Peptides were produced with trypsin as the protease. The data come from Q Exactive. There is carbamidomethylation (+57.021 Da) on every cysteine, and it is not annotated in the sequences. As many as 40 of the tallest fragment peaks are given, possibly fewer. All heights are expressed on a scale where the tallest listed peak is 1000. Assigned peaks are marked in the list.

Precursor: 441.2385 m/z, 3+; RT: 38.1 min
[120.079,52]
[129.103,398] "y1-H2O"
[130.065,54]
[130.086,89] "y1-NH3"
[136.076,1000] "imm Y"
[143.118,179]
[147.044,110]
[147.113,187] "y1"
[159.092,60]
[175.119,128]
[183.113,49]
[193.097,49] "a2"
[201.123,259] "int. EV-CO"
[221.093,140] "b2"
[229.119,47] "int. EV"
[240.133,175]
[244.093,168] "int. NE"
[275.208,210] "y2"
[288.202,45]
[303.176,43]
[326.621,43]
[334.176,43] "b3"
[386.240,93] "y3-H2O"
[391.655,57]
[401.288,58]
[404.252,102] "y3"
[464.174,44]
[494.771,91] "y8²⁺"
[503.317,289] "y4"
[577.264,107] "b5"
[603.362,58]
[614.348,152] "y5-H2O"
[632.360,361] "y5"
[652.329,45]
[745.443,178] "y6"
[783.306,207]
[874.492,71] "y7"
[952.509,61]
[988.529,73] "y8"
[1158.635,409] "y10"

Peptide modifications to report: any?
No, there is none to report.

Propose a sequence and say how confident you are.
YGLNELEVEKK
How sure: 0.99